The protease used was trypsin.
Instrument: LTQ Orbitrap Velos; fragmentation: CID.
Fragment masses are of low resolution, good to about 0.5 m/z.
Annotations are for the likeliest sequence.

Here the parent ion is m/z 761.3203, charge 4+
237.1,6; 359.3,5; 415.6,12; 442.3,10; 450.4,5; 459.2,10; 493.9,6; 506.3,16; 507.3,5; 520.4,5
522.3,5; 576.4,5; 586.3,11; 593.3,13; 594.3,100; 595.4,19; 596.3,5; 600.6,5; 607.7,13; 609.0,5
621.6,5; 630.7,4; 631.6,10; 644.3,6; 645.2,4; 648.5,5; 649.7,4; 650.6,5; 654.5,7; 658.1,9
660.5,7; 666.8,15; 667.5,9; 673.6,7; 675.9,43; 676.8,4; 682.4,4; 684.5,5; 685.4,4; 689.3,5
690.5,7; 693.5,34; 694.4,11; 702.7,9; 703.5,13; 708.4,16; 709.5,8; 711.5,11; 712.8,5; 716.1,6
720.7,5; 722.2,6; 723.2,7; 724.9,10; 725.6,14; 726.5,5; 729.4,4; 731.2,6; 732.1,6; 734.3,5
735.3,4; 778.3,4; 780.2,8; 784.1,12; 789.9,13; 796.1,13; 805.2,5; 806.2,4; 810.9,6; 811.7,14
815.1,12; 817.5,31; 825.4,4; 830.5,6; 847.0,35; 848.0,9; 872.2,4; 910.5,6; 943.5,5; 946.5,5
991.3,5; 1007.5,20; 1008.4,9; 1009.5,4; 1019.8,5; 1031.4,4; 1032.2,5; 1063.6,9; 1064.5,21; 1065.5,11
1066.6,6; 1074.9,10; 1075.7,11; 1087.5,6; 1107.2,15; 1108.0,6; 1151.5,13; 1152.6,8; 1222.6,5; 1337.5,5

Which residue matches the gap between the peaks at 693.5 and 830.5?
A gap of 137.0 fits histidine (H), residue mass 137.1.

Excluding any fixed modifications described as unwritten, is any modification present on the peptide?
Yes, modified as follows: an iTRAQ 8-plex tag on the N-terminus, oxidation on M14 and oxidation on M24.

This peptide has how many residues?
Residues: 27.

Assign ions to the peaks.
y3+ = 359.3 | y4+ = 506.3 | y6+ = 708.4 | y8+ = 910.5 | y9+ = 1007.5 | y10+ = 1064.5 | y11+ = 1151.5 | y12+ = 1222.6 | y13+ = 1337.5 | y16++ = 847.0 | y21++ = 1063.6 | y22++ = 1107.2 | y23+++ = 784.1 | y24+++ = 817.5 | b3+ = 594.3 | b4+ = 693.5 | b5+ = 830.5 | b6++ = 459.2 | b11++ = 675.9 | b12++ = 711.5 | b15+++ = 607.7 | b16++ = 946.5 | y4+ 13C = 507.3 | b3+ 13C = 595.4 | b4+ 13C = 694.4 | y6+ 13C = 709.5 | y9+ 13C = 1008.4 | y10+ 13C = 1065.5 | y11+ 13C = 1152.6

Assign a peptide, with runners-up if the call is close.
[iTRAQ8plex]-SSDVHSSGSSDAHM[Oxidation]DASGPSDSDM[Oxidation]PSR
ID confidence: 0.99
Close rivals: none close